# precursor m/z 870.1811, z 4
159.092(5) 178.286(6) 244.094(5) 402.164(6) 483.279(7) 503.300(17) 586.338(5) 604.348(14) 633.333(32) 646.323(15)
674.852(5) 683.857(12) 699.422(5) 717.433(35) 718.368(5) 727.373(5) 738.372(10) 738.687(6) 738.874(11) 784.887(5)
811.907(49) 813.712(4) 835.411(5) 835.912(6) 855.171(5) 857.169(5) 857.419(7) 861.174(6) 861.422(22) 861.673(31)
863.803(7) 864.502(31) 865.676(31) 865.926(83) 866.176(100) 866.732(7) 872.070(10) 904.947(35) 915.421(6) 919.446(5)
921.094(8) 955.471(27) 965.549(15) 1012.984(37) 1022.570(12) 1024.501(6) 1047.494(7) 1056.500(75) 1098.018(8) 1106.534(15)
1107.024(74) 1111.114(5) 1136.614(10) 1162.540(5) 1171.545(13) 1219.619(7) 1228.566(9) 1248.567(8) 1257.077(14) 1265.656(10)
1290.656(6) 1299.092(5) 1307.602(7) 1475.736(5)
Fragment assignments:
646.323,y5
1106.534,y9
1219.619,y10 +I
1290.656,y11 +A
1475.736,y13 +NA
738.372,y13++
811.907,y14++ +F
904.947,y15++ +W
955.471,y16++ +T
1012.984,y17++ +D
1056.500,y18++ +S
1107.024,y19++ +T
1171.545,y20++ +E
1228.566,y21++ +N
1257.077,y22++ +G
1307.602,y23++ +T
872.070,y23+++
921.094,y24+++ +F
503.300,b4
604.348,b5 +T
717.433,b6 +L
864.502,b7 +F
965.549,b8 +T
483.279,b8++
1022.570,b9 +G
1136.614,b10 +N
1265.656,b11 +E
633.333,b11++
683.857,b12++ +T
727.373,b13++ +S
784.887,b14++ +D
835.411,b15++ +T
1024.501,y18-CH4SO++
1047.494,y18-H2O++
1098.018,y19-H2O++
1162.540,y20-H2O++
1248.567,y22-NH3++
1299.092,y23-NH3++
586.338,b5-H2O
699.422,b6-H2O
674.852,b12-H2O++
718.368,b13-H2O++
919.446,b16-H2O++
865.676,precursor-H2O++++
865.926,precursor-NH3++++
244.094,internal NE
402.164,internal TGNE
159.092,imm. W
738.874,y13++ isotope
835.912,b15++ isotope
866.176,precursor-NH3++++ isotope
Best hit: KNFITLFTGNETSDTWFNAAIAM(+15.99)NKPWSEK
Posterior probability: 0.99
Modified residues: oxidation on M23; Formula: C158H233N39O48S; Theoretical neutral mass: 3476.6711 Da; Taxon: Escherichia coli; Order not fixed by the main ion series: K1-I4, N18-A19, A22-K25, P26-K30

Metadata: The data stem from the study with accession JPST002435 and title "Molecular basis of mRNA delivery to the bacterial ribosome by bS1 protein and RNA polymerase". The sample was sourced from Escherichia coli. Sample details: fraction: peptide SEC fraction 7. The digestion used trypsin. MS2 spectra: HCD, acquired on Orbitrap Fusion Lumos.